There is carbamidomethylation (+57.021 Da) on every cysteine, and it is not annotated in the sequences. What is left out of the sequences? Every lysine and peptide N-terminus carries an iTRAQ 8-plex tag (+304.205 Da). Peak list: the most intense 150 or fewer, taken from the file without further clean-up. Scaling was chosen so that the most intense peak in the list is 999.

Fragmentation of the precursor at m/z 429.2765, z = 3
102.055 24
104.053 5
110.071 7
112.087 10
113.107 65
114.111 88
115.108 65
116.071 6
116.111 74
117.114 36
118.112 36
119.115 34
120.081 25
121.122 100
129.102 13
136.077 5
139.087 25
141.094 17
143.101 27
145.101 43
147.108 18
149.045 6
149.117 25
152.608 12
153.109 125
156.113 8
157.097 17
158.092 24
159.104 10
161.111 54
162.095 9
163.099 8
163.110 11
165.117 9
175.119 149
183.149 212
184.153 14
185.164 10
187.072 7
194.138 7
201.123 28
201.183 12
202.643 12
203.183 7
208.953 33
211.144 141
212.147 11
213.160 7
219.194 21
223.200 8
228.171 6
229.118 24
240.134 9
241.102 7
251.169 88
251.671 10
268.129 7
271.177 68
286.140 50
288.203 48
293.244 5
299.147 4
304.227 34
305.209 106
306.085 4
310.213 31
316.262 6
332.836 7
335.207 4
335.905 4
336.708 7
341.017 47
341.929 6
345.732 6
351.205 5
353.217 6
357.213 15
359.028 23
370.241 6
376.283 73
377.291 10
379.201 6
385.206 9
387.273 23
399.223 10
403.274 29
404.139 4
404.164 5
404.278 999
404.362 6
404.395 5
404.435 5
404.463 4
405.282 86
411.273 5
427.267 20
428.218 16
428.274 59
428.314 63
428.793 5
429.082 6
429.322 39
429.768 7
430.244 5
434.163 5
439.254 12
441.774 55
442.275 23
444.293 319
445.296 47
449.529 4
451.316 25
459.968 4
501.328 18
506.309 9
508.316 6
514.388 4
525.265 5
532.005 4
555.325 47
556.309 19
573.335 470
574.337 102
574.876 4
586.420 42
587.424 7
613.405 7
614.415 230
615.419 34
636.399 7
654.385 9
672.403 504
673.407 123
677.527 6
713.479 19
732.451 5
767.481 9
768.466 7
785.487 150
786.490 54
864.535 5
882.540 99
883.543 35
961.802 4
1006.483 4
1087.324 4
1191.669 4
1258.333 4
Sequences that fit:
* VPLVQ[+0.9840]GVLR (confidence 99%)
Molecular formula: C52[13C]7H104N15[15N]O15; Calculated monoisotopic mass: 1284.8072 Da; Precursor error: +0.3 ppm; Species: Phaeodactylum tricornutum; Measured neutral mass: 1284.808 Da
Fragment ions:
112.087: immonium R-NH3
113.107: reporter ion
114.111: reporter ion
115.108: reporter ion
116.111: reporter ion
117.114: reporter ion
118.112: reporter ion
119.115: reporter ion
121.122: reporter ion
129.102: int. GV-CO
157.097: int. GV
158.092: y1-NH3+
175.119: y1+
183.149: int. PL-CO
184.153: int. PL-CO isotope
185.164: int. LV-CO
187.072: int. Q[+0.9840]G
194.138: y3++
201.123: int. VQ[+0.9840]-CO
211.144: int. PL
212.147: int. PL isotope
213.160: int. LV
229.118: int. VQ[+0.9840]
271.177: y2-NH3+
286.140: int. VQ[+0.9840]G
288.203: y2+
310.213: int. PLV
336.708: y6++
370.241: y3-NH3+
376.283: a1+
385.206: int. VQ[+0.9840]GV
387.273: y3+
399.223: int. LVQ[+0.9840]G
404.278: b1+
427.267: y4-NH3+
439.254: int. PLVQ[+0.9840]
441.774: y8++
442.275: y8++ isotope
444.293: y4+
445.296: y4+ isotope
501.328: b2+
556.309: y5-NH3+
573.335: y5+
574.337: y5+ isotope
586.420: a3+
587.424: a3+ isotope
614.415: b3+
615.419: b3+ isotope
672.403: y6+
673.407: y6+ isotope
713.479: b4+
768.466: y7-NH3+
785.487: y7+
786.490: y7+ isotope
882.540: y8+
883.543: y8+ isotope

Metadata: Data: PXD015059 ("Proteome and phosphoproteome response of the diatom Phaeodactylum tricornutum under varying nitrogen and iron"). The biological material was derived from Phaeodactylum tricornutum. Recorded for this sample: material: cells. The digest was prepared with trypsin. Instrument of acquisition: LTQ Orbitrap Velos.